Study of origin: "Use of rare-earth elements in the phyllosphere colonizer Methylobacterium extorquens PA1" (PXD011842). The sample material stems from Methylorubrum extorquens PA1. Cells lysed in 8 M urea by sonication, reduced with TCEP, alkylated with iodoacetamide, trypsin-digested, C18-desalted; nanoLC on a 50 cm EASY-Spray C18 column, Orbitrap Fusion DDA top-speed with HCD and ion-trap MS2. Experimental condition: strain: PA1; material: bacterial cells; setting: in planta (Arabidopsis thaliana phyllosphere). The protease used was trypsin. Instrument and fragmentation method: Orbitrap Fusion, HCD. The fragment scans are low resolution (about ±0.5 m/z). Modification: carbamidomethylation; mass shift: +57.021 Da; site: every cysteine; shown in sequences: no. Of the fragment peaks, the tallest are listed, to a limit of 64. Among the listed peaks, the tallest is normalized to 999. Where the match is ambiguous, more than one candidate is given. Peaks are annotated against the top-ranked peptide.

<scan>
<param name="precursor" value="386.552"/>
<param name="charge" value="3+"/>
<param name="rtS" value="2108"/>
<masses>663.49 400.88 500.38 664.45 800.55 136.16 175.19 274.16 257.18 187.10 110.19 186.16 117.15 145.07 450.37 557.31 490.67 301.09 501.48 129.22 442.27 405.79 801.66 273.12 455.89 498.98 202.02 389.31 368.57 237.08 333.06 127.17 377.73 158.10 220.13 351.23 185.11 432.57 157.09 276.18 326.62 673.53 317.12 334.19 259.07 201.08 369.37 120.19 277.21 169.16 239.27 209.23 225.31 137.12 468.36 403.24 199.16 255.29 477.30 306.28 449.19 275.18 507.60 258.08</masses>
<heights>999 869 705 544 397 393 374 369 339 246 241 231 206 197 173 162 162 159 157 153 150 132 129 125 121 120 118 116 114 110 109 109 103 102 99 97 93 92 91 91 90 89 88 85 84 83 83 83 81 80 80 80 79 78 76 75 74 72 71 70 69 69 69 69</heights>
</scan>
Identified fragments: 663.49 = y5, 400.88 = y6^2, 500.38 = y4, 664.45 = y5 isotope, 800.55 = y6, 136.16 = Y immonium, 175.19 = y1, 274.16 = y2, 257.18 = y2-NH3, 110.19 = H immonium, 117.15 = a2, 145.07 = b2, 450.37 = y7^2, 501.48 = y4 isotope, 801.66 = y6 isotope, 158.10 = y1-NH3, 259.07 = b3, 239.27 = b5-H2O^2, 477.30 = b5-H2O, 507.60 = y8^2
Best hit: GSNVHYLLVR, probability 99%
Mods: none | Formula: C52H84N16O14 | Theoretical neutral mass: 1156.6353 Da | Explained intensity: 58% | Bond coverage: 7 of 9 | Source protein: Putative aliphatic sulfonates-binding protein (TK0001_2295, A0A2N9ANF3) | Protein positions: 149-158 | Order not shown by the fragments: G1-S2